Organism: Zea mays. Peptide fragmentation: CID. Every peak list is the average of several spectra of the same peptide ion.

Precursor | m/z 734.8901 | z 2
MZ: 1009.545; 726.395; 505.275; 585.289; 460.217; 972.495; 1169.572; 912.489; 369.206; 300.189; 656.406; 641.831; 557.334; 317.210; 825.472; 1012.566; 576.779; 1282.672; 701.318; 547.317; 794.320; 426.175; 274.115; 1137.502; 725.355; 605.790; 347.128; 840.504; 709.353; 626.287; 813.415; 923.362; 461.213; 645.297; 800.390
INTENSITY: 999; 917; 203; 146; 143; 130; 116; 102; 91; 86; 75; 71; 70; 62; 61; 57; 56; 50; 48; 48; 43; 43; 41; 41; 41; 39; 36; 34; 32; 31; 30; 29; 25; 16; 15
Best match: SVLC(+57.02)PSVPFAVHR, 0.99
PTMs: carbamidomethylation on C4
Chemical formula: C66H105N19O17S
Theoretical neutral mass: 1467.7657 Da
Share of listed intensity explained: 74%
Annotation: 274.115 internal LC(+57.02), 300.189 b3, 460.217 b4, 461.213 b4 13C, 505.275 y9^2+, 576.779 y10-17^2+, 585.289 y10^2+, 626.287 b6-18, 641.831 y11^2+, 725.355 b7-18, 726.395 y6, 912.489 y8, 1009.545 y9, 1169.572 y10